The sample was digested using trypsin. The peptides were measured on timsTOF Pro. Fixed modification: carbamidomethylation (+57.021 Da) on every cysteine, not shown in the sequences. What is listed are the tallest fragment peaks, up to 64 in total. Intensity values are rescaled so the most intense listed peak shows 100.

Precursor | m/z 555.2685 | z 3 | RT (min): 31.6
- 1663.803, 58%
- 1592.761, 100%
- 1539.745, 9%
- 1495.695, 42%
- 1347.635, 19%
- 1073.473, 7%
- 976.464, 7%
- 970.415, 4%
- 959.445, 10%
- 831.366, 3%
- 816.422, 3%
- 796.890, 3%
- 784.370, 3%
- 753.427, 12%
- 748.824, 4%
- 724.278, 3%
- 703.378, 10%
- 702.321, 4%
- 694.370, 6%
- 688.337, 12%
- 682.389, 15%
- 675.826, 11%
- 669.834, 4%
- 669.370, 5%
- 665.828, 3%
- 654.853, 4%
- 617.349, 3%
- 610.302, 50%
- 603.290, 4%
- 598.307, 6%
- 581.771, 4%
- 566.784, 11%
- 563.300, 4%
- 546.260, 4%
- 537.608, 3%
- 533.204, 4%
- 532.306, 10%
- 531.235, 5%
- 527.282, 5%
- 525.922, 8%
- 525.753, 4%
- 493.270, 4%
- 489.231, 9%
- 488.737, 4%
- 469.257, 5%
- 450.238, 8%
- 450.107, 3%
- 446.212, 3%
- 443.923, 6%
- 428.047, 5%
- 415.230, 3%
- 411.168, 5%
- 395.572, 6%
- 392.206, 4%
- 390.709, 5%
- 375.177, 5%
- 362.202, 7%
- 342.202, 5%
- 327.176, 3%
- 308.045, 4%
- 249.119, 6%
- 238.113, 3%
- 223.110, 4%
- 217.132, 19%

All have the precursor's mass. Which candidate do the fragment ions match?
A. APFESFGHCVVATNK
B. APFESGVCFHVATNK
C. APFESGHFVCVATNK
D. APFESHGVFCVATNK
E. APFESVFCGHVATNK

Candidate B, APFESGVCFHVATNK.

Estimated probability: 0.99
Peak assignments: 1592.761: y_14+; 610.302: y_11++; 1495.695: y_13+; 688.337: b_7+; 566.784: y_10++; 532.306: y_5+; 959.445: y_8-NH3+; 976.464: y_8+; 362.202: y_3+; 669.370: y_6+; 702.321: b_13++; 488.737: y_8++; 796.890: y_14++; 816.422: y_7+; 415.230: y_4-H2O+